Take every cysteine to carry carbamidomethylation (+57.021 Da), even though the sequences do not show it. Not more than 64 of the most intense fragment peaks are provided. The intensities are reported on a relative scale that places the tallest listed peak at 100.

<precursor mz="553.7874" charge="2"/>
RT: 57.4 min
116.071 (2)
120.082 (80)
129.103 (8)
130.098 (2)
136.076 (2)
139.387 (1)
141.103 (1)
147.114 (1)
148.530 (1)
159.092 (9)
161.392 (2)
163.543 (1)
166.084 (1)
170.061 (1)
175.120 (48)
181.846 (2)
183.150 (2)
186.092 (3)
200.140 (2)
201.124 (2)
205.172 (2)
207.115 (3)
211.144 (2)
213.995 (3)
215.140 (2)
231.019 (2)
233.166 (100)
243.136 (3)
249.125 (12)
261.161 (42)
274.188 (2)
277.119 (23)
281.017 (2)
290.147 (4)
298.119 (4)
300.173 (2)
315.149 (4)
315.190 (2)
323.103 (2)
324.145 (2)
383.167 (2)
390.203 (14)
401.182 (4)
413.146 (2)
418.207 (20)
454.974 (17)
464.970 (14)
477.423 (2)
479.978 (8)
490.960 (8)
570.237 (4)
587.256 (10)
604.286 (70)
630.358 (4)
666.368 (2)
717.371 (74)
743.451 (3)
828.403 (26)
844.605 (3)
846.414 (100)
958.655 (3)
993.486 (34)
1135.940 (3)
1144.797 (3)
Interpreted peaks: 175.120 (y1 +R), 290.147 (y2 +D), 418.207 (y3 +Q), 604.286 (y4 +W), 717.371 (y5 +L), 846.414 (y6 +E), 993.486 (y7 +F), 261.161 (b2 +IF), 390.203 (b3 +E), 401.182 (y3-NH3), 587.256 (y4-NH3), 828.403 (y6-H2O), 233.166 (a2), 215.140 (internal EL-CO), 243.136 (internal EL), 249.125 (internal FE-CO), 277.119 (internal FE), 300.173 (internal LW), 315.149 (internal WQ), 120.082 (imm F), 159.092 (imm W)
Interpretation: IFELWQDR - 99%
Modifications: none | Theoretical neutral mass: 1105.5556 Da | Mass error: +4.2 ppm | Explained intensity: 83% | From protein: 2-phosphoxylose phosphatase 1 (PXYLP1, Q8TE99) | Observed mass: 1105.560 Da

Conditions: The sample was prepared from Homo sapiens. The fragments were produced by HCD.